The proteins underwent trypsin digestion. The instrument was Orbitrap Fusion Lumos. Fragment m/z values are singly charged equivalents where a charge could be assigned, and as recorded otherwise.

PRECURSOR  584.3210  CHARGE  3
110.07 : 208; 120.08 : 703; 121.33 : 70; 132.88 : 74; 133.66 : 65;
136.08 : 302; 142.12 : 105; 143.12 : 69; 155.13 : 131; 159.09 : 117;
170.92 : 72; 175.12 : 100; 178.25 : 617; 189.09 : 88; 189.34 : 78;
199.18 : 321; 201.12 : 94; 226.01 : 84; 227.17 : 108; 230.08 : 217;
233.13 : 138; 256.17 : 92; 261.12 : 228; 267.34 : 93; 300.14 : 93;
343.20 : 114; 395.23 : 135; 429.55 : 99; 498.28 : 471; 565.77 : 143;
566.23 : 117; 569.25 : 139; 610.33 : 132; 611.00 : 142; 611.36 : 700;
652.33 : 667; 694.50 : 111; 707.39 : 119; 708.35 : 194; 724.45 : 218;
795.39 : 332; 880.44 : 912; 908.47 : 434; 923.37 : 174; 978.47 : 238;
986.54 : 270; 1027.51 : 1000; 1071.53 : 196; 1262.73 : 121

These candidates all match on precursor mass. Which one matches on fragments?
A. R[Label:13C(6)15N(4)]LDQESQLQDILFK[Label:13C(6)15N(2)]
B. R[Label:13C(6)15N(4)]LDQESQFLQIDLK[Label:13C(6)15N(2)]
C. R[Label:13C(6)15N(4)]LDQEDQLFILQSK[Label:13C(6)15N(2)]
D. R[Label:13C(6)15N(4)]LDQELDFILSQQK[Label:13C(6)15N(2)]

Which one? D, R[Label:13C(6)15N(4)]LDQELDFILSQQK[Label:13C(6)15N(2)].

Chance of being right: 0.99
Fragment ions: 1027.51 (b8), 880.44 (b7), 120.08 (imm F), 611.36 (y5), 652.33 (b5), 498.28 (y4), 199.18 (internal-IL-CO), 986.54 (y8), 724.45 (y6), 395.23 (b3), 155.13 (y1), 227.17 (internal-IL), 201.12 (internal-LS)